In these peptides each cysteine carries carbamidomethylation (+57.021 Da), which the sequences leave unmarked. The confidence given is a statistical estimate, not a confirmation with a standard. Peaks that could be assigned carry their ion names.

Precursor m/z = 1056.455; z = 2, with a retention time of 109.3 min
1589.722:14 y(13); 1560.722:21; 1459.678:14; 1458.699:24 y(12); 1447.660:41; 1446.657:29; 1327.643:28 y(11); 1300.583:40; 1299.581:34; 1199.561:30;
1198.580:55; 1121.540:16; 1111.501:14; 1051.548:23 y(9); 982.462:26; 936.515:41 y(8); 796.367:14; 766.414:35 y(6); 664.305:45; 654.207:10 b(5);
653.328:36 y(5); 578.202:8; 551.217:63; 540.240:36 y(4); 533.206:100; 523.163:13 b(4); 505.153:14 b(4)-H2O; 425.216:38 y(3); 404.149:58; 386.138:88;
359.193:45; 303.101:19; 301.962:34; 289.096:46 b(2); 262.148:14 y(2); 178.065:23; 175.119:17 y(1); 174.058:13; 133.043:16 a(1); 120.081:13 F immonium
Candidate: CQSM(ox)MMEFDGLLLDYSR
Match confidence: 99%
Modified residues: oxidation on M4
Molecular formula: C88H138N22O30S4
Calculated monoisotopic mass: 2110.8832 Da
Matched intensity: 34%
Observed mass: 2110.895 Da

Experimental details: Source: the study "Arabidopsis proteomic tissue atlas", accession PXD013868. The material is from Arabidopsis thaliana. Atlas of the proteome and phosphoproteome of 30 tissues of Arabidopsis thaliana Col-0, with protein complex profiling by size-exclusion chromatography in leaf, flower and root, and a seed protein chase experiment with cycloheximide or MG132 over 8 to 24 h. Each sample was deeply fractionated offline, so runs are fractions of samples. Sample conditions: strain: Columbia-0; genotype: wild type. Digestion of the proteins employed trypsin. Instrument used: Q Exactive HF. Fragmentation used: HCD.